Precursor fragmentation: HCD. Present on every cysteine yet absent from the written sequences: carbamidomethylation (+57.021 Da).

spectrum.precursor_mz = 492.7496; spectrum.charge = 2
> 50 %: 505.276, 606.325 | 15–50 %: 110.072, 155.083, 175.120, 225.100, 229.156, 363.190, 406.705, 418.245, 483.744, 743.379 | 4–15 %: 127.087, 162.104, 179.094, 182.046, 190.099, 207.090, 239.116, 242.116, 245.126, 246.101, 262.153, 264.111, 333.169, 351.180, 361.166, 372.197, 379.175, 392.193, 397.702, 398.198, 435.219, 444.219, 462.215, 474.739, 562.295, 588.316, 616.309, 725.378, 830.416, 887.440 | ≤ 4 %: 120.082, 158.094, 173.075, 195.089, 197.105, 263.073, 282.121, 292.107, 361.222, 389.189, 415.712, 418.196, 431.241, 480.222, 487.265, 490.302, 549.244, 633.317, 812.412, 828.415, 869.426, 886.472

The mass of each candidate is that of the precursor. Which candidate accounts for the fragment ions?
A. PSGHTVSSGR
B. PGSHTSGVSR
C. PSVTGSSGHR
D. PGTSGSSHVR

The answer is B. b and y ions matched to peaks: 10 for A, 16 for B, 3 for C and 6 for D.

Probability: 99%
Annotated peaks:
- y6, 606.325
- y5, 505.276
- imm. H, 110.072
- y7-H2O++, 363.190
- precursor-H2O++, 483.744
- y7, 743.379
- y1, 175.120
- int. SH, 225.100
- y4, 418.245
- b2, 155.083
- y8-H2O++, 406.705
- y9, 887.440
- y8, 830.416
- y6-H2O, 588.316
- y2-NH3, 245.126
- b3, 242.116
- a4, 351.180
- y9-H2O++, 435.219
- y7++, 372.197
- y9++, 444.219
- b4, 379.175
- b5-H2O, 462.215
- y2, 262.153
- b4-H2O, 361.166
- a2, 127.087
- int. HT, 239.116
- int. SH-H2O, 207.090
- y7-H2O, 725.378
- int. GSH-H2O, 264.111
- int. SH-CO, 197.105
- y8++, 415.712
- y1-NH3, 158.094
- y9-H2O, 869.426
- y8-H2O, 812.412
- int. GSH, 282.121
- b6-H2O, 549.244
- y3, 361.222
- y5-H2O, 487.265
- b5, 480.222